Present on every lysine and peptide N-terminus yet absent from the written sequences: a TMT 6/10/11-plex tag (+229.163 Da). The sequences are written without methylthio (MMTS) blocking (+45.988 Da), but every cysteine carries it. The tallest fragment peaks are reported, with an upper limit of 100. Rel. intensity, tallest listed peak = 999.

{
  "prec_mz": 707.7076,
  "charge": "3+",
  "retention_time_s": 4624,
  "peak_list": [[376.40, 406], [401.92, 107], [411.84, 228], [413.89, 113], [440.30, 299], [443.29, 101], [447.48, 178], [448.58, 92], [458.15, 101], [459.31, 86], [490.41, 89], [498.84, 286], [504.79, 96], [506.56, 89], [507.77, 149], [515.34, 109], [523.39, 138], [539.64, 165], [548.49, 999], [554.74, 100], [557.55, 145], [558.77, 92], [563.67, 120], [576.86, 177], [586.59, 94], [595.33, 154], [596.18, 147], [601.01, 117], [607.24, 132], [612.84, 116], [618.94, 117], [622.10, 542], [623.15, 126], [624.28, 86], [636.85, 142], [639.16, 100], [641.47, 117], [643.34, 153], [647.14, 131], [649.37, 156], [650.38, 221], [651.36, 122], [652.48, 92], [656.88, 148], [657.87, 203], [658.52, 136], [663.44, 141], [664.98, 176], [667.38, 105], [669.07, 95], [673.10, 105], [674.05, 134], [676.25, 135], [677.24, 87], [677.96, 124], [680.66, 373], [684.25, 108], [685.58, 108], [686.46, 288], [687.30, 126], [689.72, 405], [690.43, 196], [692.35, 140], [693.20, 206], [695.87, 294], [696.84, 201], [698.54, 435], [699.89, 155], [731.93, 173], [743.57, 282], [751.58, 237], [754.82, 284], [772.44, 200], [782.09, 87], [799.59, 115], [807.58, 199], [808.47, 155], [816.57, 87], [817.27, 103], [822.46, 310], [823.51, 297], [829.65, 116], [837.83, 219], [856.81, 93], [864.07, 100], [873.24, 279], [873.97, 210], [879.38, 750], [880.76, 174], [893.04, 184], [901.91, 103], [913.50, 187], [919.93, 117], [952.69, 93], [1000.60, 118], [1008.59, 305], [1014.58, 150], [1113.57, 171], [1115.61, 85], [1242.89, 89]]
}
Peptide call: GAGTGGLGLTVEGPCEAK (fairly confident)
PTMs: only the fixed ones; Elemental formula: C84[13C]8H155N21[15N]2O29S2; Calculated mass: 2120.1012 Da; Precursor error: -0.1 ppm; Intensity explained: 25%; Bond coverage: 7 of 17; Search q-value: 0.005
Peak annotations:
376.40: y1
447.48: y2
822.46: y5
879.38: y6
1008.59: y7
689.72: y11 2+
743.57: b7
1014.58: b10
557.55: b11 2+
622.10: b12 2+
548.49: b11-H2O 2+

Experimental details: Sample organism: Homo sapiens. Proteins were cut into peptides with trypsin. Peptides were fragmented with CID and the spectra were recorded on Orbitrap Fusion Lumos. Fragment masses are of low resolution, good to about 0.5 m/z.